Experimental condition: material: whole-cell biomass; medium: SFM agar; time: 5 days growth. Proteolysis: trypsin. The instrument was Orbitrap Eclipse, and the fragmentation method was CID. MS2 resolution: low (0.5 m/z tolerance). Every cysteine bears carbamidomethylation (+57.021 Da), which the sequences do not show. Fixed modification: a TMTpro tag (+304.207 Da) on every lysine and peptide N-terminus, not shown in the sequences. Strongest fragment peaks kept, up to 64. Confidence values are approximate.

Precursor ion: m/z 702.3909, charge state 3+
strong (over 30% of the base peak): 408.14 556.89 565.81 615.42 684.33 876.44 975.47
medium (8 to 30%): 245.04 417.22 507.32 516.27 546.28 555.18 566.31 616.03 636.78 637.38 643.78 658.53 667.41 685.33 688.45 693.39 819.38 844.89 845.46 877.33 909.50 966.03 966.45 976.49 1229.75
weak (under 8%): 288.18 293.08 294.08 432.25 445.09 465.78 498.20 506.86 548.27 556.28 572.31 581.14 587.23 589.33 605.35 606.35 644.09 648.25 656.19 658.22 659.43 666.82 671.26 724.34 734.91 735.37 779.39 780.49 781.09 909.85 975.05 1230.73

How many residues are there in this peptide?
16 residues long.

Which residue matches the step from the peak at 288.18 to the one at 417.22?
Subtraction gives 129.04, which matches the residue mass of glutamate (E) (129.04).

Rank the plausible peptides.
QAALLETVVGCLEELR
Estimated confidence: almost certain, 99%
Also possible: none in contention

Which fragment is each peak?
- y2, 288.18
- y3, 417.22
- b7(2+), 516.27
- y4, 546.28
- b8-18(2+), 556.89
- b8(2+), 565.81
- b9(2+), 615.42
- b10(2+) or y11-18(2+), 643.78
- b4, 688.45
- b12(2+), 780.49
- y6, 819.38
- b13(2+), 845.46
- y7, 876.44
- y7+i, 877.33
- b14(2+), 909.50
- b15(2+), 966.45
- y8, 975.47
- y8+i, 976.49
- b9, 1229.75
- b9+i, 1230.73

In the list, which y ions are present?
y2, y3, y4, y6, y7 and y8.